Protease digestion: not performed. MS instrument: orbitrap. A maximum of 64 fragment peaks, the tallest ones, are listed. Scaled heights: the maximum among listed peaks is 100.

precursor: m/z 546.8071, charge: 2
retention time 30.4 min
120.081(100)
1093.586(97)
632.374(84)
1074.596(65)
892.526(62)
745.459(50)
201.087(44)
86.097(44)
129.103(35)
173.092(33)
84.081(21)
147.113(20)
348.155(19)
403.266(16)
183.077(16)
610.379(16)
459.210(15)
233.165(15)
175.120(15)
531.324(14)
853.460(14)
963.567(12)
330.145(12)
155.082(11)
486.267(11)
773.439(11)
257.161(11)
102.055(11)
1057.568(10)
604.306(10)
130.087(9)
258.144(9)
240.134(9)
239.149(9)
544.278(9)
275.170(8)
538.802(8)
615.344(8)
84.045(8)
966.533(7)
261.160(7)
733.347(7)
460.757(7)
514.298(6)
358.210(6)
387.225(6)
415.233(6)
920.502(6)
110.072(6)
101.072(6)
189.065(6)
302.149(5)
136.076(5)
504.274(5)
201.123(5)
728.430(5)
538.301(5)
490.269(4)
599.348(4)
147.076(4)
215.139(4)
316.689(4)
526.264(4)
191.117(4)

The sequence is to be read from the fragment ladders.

The precursor m/z of 546.8071 at charge 2+ translates to a neutral mass of 1091.600 Da.

y ions, from the C-terminus, starting at water plus a proton (19.018):
y1 147.113: +128.095 = K
y2 275.170: +128.057 = Q
y3 403.266: +128.096 = K
y4 531.324: +128.058 = Q
y5 632.374: +101.050 = T
y6 745.459: +113.085 = L/I
y7 892.526: +147.067 = F
y8 963.567: +71.041 = A
Interval from the last y ion to the full peptide (MH+): 129.04 = E

b ions in order from the N-terminus, measured from a proton (1.007):
b2 201.087: +200.080 = a gap (could be A + E, or C + P, in either order)
b3 348.155: +147.068 = F

For the matched peptide, EAFLTQKQK, the calculated mass is 1091.598 Da. The steps do not tell L from I, so the letters chosen there are not shown by the ladders.

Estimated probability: 99%
Peak annotations: 84.045 [immonium E-H2O], 84.081 [immonium K-NH3], 86.097 [immonium L/I], 101.072 [immonium Q], 102.055 [a1], 120.081 [immonium F], 129.103 [y1-H2O], 130.087 [y1-NH3], 147.113 [y1], 173.092 [a2], 183.077 [b2-H2O], 201.087 [b2], 215.139 [LT internal], 233.165 [FL-CO internal], 257.161 [y2-H2O], 258.144 [y2-NH3], 261.160 [FL internal], 275.170 [y2], 316.689 [y5^2], 330.145 [b3-H2O], 348.155 [b3], 358.210 [TQK internal], 403.266 [y3], 486.267 [TQKQ internal], 490.269 [FLTQ internal], 514.298 [y4-NH3], 531.324 [y4], 544.278 [b5-H2O], 615.344 [y5-NH3], 632.374 [y5], 728.430 [y6-NH3], 745.459 [y6], 892.526 [y7], 963.567 [y8]